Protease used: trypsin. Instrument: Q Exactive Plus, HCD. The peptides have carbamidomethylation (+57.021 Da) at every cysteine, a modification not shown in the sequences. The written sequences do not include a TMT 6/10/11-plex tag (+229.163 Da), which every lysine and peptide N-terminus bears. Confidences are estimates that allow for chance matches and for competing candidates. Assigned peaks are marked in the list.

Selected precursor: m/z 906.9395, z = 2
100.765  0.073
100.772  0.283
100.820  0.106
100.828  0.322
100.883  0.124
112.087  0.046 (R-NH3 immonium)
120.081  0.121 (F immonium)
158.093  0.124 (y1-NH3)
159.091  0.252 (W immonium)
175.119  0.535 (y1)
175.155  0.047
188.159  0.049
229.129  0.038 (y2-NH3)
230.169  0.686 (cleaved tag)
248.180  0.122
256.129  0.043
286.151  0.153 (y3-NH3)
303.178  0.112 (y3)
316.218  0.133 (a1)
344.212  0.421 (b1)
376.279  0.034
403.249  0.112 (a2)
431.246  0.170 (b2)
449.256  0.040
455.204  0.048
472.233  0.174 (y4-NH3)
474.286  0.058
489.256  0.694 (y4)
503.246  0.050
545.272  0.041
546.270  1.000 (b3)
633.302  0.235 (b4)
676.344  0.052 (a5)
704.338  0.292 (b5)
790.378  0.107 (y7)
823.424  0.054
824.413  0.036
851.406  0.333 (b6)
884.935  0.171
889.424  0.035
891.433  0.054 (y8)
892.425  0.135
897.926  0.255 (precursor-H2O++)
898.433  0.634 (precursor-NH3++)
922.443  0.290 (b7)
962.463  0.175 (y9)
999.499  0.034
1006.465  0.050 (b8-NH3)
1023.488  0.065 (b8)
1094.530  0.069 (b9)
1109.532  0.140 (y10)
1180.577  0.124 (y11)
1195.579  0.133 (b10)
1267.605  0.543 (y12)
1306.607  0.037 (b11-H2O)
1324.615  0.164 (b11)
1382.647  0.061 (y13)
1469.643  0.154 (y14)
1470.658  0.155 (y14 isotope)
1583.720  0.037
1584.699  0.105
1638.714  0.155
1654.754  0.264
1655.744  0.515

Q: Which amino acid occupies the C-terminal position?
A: R = arginine.

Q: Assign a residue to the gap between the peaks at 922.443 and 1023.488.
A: With a residue mass of 101.048, threonine (T) matches the gap of 101.045.

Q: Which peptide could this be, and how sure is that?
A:
* NSDSAFATATEWGAR - near certain

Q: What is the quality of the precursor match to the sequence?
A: We calculate m/z 906.9393, so the error is +0.2 ppm.

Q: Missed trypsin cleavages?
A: Zero missed sites.

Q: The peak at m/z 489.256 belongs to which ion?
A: m/z 489.256, ion y4, the last 4 residues (WGAR), charge 1+.